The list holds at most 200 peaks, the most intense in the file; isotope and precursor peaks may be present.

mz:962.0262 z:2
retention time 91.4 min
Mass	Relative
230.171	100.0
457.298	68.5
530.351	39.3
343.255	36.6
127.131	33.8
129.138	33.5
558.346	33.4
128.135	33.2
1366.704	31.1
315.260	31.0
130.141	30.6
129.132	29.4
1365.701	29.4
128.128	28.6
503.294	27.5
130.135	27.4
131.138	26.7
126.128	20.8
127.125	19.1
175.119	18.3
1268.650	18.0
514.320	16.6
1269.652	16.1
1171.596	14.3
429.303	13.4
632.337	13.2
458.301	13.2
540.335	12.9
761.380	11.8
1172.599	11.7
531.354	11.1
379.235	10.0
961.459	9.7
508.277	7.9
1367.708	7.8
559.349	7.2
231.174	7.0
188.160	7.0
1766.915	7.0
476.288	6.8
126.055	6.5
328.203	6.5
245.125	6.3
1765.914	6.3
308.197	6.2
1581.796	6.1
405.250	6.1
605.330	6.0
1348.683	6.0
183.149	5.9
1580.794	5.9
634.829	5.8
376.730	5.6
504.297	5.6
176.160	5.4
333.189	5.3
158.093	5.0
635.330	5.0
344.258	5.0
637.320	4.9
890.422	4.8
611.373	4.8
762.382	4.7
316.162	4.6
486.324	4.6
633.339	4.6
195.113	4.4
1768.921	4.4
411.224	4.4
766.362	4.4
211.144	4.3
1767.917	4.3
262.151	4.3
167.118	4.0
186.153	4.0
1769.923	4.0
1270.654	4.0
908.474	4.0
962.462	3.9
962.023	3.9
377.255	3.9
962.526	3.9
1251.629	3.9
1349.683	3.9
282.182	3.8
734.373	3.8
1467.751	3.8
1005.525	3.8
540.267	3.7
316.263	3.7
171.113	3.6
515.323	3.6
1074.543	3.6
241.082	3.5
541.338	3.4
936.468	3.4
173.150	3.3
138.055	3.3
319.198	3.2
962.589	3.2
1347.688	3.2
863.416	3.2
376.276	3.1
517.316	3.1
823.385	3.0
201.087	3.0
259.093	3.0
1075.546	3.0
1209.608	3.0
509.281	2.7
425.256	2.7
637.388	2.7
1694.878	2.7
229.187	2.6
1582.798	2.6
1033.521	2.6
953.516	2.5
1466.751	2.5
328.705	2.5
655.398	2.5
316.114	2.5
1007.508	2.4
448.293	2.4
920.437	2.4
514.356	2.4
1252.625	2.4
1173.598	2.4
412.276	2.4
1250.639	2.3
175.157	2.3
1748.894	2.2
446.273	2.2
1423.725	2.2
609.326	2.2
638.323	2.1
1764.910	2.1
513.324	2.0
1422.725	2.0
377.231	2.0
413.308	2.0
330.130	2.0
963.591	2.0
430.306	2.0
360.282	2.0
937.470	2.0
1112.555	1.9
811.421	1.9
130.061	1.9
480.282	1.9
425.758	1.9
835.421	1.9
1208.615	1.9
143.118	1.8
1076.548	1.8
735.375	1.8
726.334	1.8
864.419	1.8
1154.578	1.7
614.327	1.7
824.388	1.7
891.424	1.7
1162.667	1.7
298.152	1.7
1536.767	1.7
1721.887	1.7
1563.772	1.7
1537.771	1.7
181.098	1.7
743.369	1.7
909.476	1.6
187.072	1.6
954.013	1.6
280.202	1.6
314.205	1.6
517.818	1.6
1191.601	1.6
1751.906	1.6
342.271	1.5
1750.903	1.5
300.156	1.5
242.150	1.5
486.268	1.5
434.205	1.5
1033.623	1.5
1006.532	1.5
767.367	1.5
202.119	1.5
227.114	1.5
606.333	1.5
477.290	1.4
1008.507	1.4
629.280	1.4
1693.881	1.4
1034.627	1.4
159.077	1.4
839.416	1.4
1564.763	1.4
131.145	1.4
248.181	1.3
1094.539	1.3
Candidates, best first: {"[+229.1629]-LNTPPPLAEEEGLASR": "near certain, 99%"}
Modifications: a TMT 6/10/11-plex tag on the N-terminus | Chemical formula: C81[13C]4H140N21[15N]O28 | Monoisotopic mass: 1922.0312 Da | Precursor error: +3.5 ppm | Bonds covered: 14 of 15 | From protein: Ankyrin-1 (Ank1, Q02357) | Organism: Mus musculus | Observed mass: 1922.038 Da | Order taken from the database: L7-A8
Fragment ions: 175.119 -> y1, 262.151 -> y2, 333.189 -> y3, 446.273 -> y4, 503.294 -> y5, 632.337 -> y6, 761.380 -> y7, 890.422 -> y8, 1074.543 -> y10, 1171.596 -> y11, 1268.650 -> y12, 634.829 -> y12^2+, 1365.701 -> y13, 1466.751 -> y14, 1580.794 -> y15, 343.255 -> b1, 457.298 -> b2, 558.346 -> b3, 655.398 -> b4, 1033.623 -> b8, 1162.667 -> b9, 158.093 -> y1-17, 245.125 -> y2-17, 316.162 -> y3-17, 486.268 -> y5-17, 614.327 -> y6-18, 743.369 -> y7-18, 1154.578 -> y11-17, 1250.639 -> y12-18, 1251.629 -> y12-17, 1347.688 -> y13-18, 1348.683 -> y13-17, 1563.772 -> y15-17, 540.335 -> b3-18, 637.388 -> b4-18, 315.260 -> a1, 429.303 -> a2, 530.351 -> a3, 953.516 -> p-17^2+, 962.023 -> p^2+, 143.118 -> GL-28 internal, 159.077 -> AS internal, 167.118 -> PP-28 internal, 171.113 -> GL internal, 183.149 -> PL-28 internal, 187.072 -> EG internal, 195.113 -> PP internal, 201.087 -> AE internal, 211.144 -> PL internal, 241.082 -> EE-18 internal, 242.150 -> GLA internal, 259.093 -> EE internal, 282.182 -> PLA internal, 300.156 -> EGL internal, 308.197 -> PPL internal, 316.114 -> EEG internal, 330.130 -> AEE internal, 379.235 -> PPLA internal, 405.250 -> PPPL internal, 411.224 -> PLAE internal, 476.288 -> PPPLA internal, 508.277 -> PPLAE internal, 540.267 -> PLAEE internal, 605.330 -> PPPLAE internal, 637.320 -> PPLAEE internal, 230.171 -> intact tag, 126.128 -> tag reporter, 127.125 -> tag reporter, 127.131 -> tag reporter, 128.128 -> tag reporter, 128.135 -> tag reporter, 129.132 -> tag reporter, 129.138 -> tag reporter, 130.135 -> tag reporter, 130.141 -> tag reporter, 131.138 -> tag reporter, 131.145 -> tag reporter, 231.174 -> intact tag 13C, 316.263 -> a1 13C, 344.258 -> b1 13C, 430.306 -> a2 13C, 458.301 -> b2 13C, 477.290 -> PPPLA internal 13C, 504.297 -> y5 13C, 509.281 -> PPLAE internal 13C, 531.354 -> a3 13C, 541.338 -> b3-18 13C, 559.349 -> b3 13C, 606.333 -> PPPLAE internal 13C, 633.339 -> y6 13C, 635.330 -> y12^2+ 13C, 638.323 -> PPLAEE internal 13C, 762.382 -> y7 13C, 891.424 -> y8 13C, 954.013 -> p-17^2+ 13C, 962.526 -> p^2+ 13C, 1034.627 -> b8 13C, 1075.546 -> y10 13C, 1076.548 -> y10 13C2, 1172.599 -> y11 13C, 1173.598 -> y11 13C2, 1252.625 -> y12-17 13C, 1269.652 -> y12 13C, 1270.654 -> y12 13C2, 1349.683 -> y13-17 13C, 1366.704 -> y13 13C, 1367.708 -> y13 13C2, 1467.751 -> y14 13C, 1564.763 -> y15-17 13C, 1581.796 -> y15 13C, 1582.798 -> y15 13C2

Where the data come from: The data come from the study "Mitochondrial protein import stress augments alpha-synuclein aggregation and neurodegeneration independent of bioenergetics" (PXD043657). Origin (species): Mus musculus. Experimental condition: material: spinal cord, Triton X-100 insoluble fraction; extract: 0.5% Triton X-100 insoluble fraction. Protease used: trypsin. Instrument for these spectra: Orbitrap Fusion Lumos.